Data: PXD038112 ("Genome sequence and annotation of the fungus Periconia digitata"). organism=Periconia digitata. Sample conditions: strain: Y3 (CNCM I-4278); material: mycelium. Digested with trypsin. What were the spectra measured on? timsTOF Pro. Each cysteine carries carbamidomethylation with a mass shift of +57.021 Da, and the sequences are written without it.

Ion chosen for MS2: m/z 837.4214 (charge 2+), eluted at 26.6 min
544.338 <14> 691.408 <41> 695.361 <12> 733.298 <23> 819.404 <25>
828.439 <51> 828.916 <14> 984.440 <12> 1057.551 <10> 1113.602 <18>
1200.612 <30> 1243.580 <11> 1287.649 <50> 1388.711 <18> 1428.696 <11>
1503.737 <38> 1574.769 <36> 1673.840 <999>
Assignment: VAN(deam)TSSGDLHFLVNAK (confidence 98%)
Chemical formula: C73H116N20O25
Calculated monoisotopic mass: 1672.8420 Da
Precursor error: -8.2 ppm
Bonds covered: 10 of 15
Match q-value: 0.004
Source protein: Dipeptidyl-peptidase V (PDIGIT_LOCUS14512, A0A9W4XWS1)
Measured neutral mass: 1672.828 Da
Residues whose order the peaks leave open: G7-D8, L9-H10, V13-K16
Explained peaks:
- y5, 544.338
- y6 +F, 691.408
- y10, 1113.602
- y11 +S, 1200.612
- y12 +S, 1287.649
- y13 +T, 1388.711
- y14 +N(deam), 1503.737
- y15 +A, 1574.769
- b8, 733.298
- b12, 1243.580
- p-H2O^2, 828.439
- p-NH3^2, 828.916
- p, 1673.840